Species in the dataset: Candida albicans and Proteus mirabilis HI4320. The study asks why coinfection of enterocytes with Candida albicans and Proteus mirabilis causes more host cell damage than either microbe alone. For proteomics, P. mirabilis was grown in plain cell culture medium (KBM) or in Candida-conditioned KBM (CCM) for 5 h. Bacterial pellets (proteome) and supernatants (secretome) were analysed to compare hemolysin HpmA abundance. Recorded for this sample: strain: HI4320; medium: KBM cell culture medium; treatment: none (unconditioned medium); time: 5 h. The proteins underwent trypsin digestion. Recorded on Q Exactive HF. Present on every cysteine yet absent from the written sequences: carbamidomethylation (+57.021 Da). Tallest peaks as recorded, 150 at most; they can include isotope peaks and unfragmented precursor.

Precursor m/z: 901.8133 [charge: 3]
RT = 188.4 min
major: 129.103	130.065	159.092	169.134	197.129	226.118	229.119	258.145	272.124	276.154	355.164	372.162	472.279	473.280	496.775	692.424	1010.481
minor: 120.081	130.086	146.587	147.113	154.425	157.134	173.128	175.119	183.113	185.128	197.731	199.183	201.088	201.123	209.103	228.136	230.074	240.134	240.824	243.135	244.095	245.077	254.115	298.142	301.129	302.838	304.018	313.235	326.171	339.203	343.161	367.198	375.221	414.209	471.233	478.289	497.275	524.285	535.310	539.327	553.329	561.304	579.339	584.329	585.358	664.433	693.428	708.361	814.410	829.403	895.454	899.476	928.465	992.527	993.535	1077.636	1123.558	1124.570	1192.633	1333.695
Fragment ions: 147.113 [y_1+] | 276.154 [y_2+] | 375.221 [y_3+] | 472.279 [y_4+] | 585.358 [y_5+] | 478.289 [b_4+] | 579.339 [b_5+] | 692.424 [b_6+] | 992.527 [b_8+] | 496.775 [b_8++] | 129.103 [y_1-H2O+] | 130.086 [y_1-NH3+] | 258.145 [y_2-H2O+] | 313.235 [a_3+] | 326.171 [PVE internal] | 343.161 [VDQ internal] | 159.092 [W immonium] | 473.280 [y_4+ isotope] | 497.275 [b_8++ isotope] | 693.428 [b_6+ isotope] | 993.535 [b_8+ isotope]
Suggested sequence: RAIHTLWNILDEVDQQWLPVEK
Probability: 90%
PTMs: none | Calculated mass: 2702.4180 Da | Error: +0.0 ppm | Share of listed intensity explained: 40% | Bond coverage: 9 of 21 | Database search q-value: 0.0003 | Source protein: 2,3-bisphosphoglycerate-dependent phosphoglycerate mutase (gpmA, B4EST0) | Measured neutral mass: 2702.418 Da | Order not shown by the fragments: R1-H4, W7-N8, I9-W17